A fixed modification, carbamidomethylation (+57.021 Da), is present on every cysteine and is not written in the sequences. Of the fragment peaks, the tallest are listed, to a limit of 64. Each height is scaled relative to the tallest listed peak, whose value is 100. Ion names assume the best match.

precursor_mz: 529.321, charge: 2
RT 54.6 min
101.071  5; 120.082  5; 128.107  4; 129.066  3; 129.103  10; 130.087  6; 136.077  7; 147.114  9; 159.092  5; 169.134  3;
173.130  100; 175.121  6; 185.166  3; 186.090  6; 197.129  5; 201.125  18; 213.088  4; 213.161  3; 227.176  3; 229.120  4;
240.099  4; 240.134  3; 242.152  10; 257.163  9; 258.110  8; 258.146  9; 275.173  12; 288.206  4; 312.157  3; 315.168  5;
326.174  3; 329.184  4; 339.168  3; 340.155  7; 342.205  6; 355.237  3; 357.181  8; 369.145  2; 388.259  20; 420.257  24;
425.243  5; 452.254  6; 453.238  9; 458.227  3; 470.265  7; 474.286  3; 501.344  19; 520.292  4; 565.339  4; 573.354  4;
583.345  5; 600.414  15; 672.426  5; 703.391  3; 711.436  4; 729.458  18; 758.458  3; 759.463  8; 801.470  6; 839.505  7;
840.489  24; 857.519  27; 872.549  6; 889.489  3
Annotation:
- 147.114: y1 +K
- 275.173: y2 +Q
- 388.259: y3 +L
- 501.344: y4 +L
- 600.414: y5 +V
- 729.458: y6 +E
- 857.519: y7 +Q
- 201.125: b2 +SI
- 329.184: b3 +Q
- 458.227: b4 +E
- 129.103: y1-H2O
- 130.087: y1-NH3
- 257.163: y2-H2O
- 258.146: y2-NH3
- 839.505: y7-H2O
- 840.489: y7-NH3
- 420.257: y7-H2O^2+
- 312.157: b3-NH3
- 173.130: a2
- 185.166: int(VL-CO)
- 213.161: int(VL)
- 227.176: int(LL)
- 229.120: int(EV)
- 240.099: int(QE-H2O)
- 242.152: int(IQ)
- 258.110: int(QE)
- 339.168: int(QEV-H2O)
- 342.205: int(EVL)
- 355.237: int(LLQ)
- 357.181: int(QEV)
- 470.265: int(IQEV)
- 101.071: immonium Q
Rank 1: SIQEVLLQK
How sure: firm, 99%
Other candidates: none
Backbone bonds with an ion: 7 of 8 | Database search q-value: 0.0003 | Order not fixed by the main ion series: S1-I2

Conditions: The proteins underwent trypsin digestion. Recorded with HCD fragmentation (instrument: Orbitrap Fusion Lumos).